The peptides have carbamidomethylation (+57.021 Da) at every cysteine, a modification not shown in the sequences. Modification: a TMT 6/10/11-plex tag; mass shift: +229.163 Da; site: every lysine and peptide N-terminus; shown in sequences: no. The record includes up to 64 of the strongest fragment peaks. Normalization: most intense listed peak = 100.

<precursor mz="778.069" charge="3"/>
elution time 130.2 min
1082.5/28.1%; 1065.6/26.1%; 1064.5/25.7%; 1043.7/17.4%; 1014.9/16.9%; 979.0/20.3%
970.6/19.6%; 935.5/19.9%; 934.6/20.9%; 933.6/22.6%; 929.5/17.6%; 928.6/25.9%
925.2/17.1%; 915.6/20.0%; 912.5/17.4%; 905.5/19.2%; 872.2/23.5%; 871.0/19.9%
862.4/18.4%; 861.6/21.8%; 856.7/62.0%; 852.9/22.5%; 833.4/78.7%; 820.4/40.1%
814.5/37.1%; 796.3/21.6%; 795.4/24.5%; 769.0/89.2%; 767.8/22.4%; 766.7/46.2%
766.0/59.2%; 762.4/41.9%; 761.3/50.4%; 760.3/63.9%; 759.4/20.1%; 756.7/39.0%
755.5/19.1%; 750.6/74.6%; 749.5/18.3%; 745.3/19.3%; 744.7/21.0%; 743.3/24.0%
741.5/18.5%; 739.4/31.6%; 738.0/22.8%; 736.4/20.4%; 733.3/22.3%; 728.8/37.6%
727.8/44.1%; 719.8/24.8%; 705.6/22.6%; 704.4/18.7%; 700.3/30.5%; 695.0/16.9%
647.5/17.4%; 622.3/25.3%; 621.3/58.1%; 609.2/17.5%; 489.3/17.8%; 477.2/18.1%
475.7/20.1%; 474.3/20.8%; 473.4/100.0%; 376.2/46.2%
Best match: EFDPDIHCGVIDLDTK 99%
Modifications: only the fixed ones | Chemical formula: C97[13C]8H164N22[15N]2O33S | Calculated monoisotopic mass: 2331.1822 Da | Explained intensity: 31% | Cleavages seen: 8 of 15 | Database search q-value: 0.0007 | Measured neutral mass: 2331.185 Da
Peak assignments: y1 at 376.2, y2 at 477.2, y4 at 705.6, y5 at 820.4, y6 at 933.6, y11^2 at 750.6, y13^2 at 856.7, b3 at 621.3, b5 at 833.4, b10^2 at 700.3, b11^2 at 756.7, b12^2 at 814.5, b13^2 at 871.0, b14^2 at 928.6, b7-H2O at 1065.6

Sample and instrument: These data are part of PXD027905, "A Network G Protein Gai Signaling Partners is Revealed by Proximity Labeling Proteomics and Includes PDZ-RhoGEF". This sample is of Homo sapiens origin. Reduction with DTT, chloroacetamide alkylation, trypsin digestion, C18 desalting, TMT10plex labeling, pooled, high-pH reversed-phase fractionation into 8 fractions; nano-LC C18 50 cm, Orbitrap Fusion, multinotch SPS-MS3 quantitation. The peptides result from digestion with trypsin. The spectra come from Orbitrap Fusion, and fragmentation was by CID. Low-resolution MS/MS; allow 0.5 m/z on fragment masses.